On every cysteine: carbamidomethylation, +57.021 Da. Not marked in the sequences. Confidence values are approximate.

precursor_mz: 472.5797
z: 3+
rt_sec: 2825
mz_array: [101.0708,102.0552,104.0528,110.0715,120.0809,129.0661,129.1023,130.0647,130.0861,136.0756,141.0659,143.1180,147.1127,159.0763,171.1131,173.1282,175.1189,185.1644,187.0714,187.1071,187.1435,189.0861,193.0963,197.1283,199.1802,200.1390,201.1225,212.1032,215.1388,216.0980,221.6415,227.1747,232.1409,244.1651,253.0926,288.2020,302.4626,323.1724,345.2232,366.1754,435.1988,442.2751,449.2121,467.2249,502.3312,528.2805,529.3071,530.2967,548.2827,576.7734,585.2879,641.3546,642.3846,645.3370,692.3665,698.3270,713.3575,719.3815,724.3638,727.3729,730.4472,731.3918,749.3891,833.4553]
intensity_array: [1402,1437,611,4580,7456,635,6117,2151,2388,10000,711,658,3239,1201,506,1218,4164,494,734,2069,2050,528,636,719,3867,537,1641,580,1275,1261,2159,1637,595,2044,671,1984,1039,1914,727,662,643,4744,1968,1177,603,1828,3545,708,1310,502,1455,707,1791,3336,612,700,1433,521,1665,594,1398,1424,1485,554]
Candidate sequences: {"HDITVTGYSPLGR": "99%"}
Monoisotopic mass: 1414.7205 Da
Mass error: -2.3 ppm
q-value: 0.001
From protein: NADP-dependent oxidoreductase domain-containing protein (A0A7M7GH43)
Location: 202-214
Species: Nasonia vitripennis
Precursor neutral mass: 1414.717 Da
Order not shown by the fragments: H1-D2, V5-T6
Annotated peaks: 136.0756 is imm Y, 442.2751 is y4, 110.0715 is imm H, 175.1189 is y1, 529.3071 is y5, 221.6415 is y4^2, 449.2121 is b4-H2O, 724.3638 is b7, 749.3891 is y7, 731.3918 is y7-H2O, 548.2827 is b5-H2O, 467.2249 is b4, 345.2232 is y3, 253.0926 is b2, 366.1754 is b3, 692.3665 is y6, 232.1409 is y2

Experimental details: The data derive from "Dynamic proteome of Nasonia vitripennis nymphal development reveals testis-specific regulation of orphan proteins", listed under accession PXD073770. This sample is of Nasonia vitripennis origin. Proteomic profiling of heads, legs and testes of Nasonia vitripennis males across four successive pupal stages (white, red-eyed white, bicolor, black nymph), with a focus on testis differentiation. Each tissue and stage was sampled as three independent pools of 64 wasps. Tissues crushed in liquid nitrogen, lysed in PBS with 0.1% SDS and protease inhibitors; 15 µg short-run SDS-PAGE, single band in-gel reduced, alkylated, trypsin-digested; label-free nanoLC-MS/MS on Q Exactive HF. Digestion protease: trypsin. Instrument: Q Exactive HF.